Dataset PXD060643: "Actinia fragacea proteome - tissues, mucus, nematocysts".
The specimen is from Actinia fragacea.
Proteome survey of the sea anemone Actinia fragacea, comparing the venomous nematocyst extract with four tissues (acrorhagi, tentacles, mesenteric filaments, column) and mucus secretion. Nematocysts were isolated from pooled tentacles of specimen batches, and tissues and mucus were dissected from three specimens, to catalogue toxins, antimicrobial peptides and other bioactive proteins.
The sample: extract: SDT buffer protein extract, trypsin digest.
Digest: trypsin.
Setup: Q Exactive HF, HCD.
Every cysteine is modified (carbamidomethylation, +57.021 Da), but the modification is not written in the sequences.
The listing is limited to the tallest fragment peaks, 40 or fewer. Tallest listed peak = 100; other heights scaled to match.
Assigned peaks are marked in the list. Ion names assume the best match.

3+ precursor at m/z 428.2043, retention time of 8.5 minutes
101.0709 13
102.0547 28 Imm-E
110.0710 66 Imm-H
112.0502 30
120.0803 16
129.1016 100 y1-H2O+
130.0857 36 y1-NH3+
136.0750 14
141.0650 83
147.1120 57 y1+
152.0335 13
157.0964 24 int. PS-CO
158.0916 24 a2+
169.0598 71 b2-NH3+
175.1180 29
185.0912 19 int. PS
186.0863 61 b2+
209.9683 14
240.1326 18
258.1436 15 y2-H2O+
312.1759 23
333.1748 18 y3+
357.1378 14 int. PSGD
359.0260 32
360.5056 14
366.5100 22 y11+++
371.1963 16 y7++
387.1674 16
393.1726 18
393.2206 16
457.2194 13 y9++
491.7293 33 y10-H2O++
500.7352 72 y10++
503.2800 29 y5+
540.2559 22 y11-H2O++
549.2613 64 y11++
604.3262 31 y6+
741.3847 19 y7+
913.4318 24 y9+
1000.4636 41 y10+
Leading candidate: ANPSGDHTGLGEK, probability 0.99
Modified residues: none | Chemical formula: C52H83N17O21 | Monoisotopic mass: 1281.5949 Da | Share of listed intensity explained: 72% | Cleavages seen: 8 of 12 | Protein: Vinculin (LOC116293823, A0A6P8HPZ5) | Cleavage: one end was not made by the enzyme